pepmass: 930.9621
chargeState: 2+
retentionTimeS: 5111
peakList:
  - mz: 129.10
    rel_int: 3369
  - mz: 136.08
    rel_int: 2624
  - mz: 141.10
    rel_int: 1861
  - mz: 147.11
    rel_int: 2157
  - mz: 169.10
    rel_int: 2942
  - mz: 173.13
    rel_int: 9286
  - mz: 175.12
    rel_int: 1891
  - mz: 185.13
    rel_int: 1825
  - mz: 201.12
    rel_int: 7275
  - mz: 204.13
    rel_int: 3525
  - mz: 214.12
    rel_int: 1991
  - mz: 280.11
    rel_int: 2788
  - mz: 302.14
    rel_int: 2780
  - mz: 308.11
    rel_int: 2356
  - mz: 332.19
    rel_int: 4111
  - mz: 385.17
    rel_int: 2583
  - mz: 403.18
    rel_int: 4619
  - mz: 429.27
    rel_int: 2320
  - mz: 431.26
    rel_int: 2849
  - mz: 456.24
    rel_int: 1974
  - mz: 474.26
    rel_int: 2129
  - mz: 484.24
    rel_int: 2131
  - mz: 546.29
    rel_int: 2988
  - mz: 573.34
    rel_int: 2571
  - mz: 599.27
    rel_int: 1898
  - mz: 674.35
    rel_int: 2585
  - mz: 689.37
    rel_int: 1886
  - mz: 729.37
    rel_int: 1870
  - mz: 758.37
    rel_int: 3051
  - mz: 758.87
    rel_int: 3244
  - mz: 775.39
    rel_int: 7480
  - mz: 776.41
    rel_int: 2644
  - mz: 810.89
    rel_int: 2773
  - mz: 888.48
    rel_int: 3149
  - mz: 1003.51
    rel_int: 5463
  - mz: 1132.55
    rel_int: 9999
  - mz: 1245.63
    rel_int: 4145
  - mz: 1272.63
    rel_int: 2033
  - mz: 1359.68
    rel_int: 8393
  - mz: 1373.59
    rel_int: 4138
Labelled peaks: 147.11 [y(1)+] | 204.13 [y(2)+] | 332.19 [y(3)+] | 431.26 [y(4)+] | 546.29 [y(5)+] | 674.35 [y(6)+] | 775.39 [y(7)+] | 888.48 [y(8)+] | 1003.51 [y(9)+] | 1132.55 [y(10)+] | 1245.63 [y(11)+] | 1359.68 [y(12)+] | 201.12 [b(2)+] | 403.18 [b(4)+] | 729.37 [b(7)+] | 129.10 [y(1)-H2O+] | 758.37 [y(7)-NH3+] | 385.17 [b(4)-H2O+] | 484.24 [b(5)-H2O+] | 599.27 [b(6)-NH3+] | 173.13 [a(2)+] | 214.12 [int(VN)] | 302.14 [int(SDV)] | 456.24 [int(VNLE)]
Sequence: SISDVNLEDITQDVQGK (99%)
Modified residues: none | Molecular formula: C77H129N21O32 | Precursor error: -0.9 ppm | Explained intensity: 71% | Bond coverage: 14 of 16 | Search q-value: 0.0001

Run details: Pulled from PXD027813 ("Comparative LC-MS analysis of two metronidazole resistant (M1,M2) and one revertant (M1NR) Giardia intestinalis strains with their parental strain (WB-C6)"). The sample material stems from Giardia lamblia ATCC 50803. The sample: material: trophozoite cells; medium: TYI-S-33; strain: WB-C6; genotype: parental, metronidazole sensitive. The proteins were cleaved with trypsin. Acquisition details: instrument Q Exactive Plus, fragmentation HCD.